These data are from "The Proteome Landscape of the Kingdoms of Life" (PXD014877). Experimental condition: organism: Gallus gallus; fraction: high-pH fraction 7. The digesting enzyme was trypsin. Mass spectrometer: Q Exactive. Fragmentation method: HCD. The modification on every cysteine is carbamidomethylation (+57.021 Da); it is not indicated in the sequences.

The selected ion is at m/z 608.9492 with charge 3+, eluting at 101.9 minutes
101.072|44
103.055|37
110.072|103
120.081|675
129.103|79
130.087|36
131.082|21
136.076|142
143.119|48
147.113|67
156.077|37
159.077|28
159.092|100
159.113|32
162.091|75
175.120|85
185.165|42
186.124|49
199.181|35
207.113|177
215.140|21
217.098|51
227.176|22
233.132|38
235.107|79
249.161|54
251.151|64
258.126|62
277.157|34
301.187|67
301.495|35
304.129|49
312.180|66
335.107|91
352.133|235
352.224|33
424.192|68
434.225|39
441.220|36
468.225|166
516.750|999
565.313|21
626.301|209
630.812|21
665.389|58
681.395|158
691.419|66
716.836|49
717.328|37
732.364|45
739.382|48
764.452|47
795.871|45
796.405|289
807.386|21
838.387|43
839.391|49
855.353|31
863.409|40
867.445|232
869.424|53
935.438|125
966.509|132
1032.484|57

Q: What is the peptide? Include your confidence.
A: {"FSSAGDFM(ox)VAGIGQEHR": "99%"}

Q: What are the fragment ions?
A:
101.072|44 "Q immonium"
103.055|37 "?"
110.072|103 "H immonium"
120.081|675 "F immonium"
129.103|79 "?"
130.087|36 "?"
131.082|21 "internal-SA-CO"
136.076|142 "?"
143.119|48 "?"
147.113|67 "?"
156.077|37 "?"
159.077|28 "internal-SA"
159.092|100 "?"
159.113|32 "?"
162.091|75 "?"
175.120|85 "y1"
185.165|42 "?"
186.124|49 "?"
199.181|35 "?"
207.113|177 "a2"
215.140|21 "?"
217.098|51 "b2-H2O"
227.176|22 "?"
233.132|38 "?"
235.107|79 "b2"
249.161|54 "?"
251.151|64 "?"
258.126|62 "?"
277.157|34 "?"
301.187|67 "?"
301.495|35 "?"
304.129|49 "b3-H2O"
312.180|66 "y2"
335.107|91 "?"
352.133|235 "?"
352.224|33 "?"
424.192|68 "y3-NH3"
434.225|39 "y8 2+"
441.220|36 "y3"
468.225|166 "?"
516.750|999 "?"
565.313|21 "?"
626.301|209 "y5"
630.812|21 "y11 2+"
665.389|58 "?"
681.395|158 "?"
691.419|66 "?"
716.836|49 "y13 2+"
717.328|37 "?"
732.364|45 "?"
739.382|48 "y6"
764.452|47 "?"
795.871|45 "y15 2+"
796.405|289 "y7"
807.386|21 "y16-CH4SO 2+"
838.387|43 "?"
839.391|49 "y16 2+"
855.353|31 "?"
863.409|40 "?"
867.445|232 "y8"
869.424|53 "?"
935.438|125 "?"
966.509|132 "y9"
1032.484|57 "?"

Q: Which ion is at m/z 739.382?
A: The peak at m/z 739.382 comes from y6, that is, the last 6 residues (IGQEHR), charge 1+.

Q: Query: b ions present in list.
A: b2.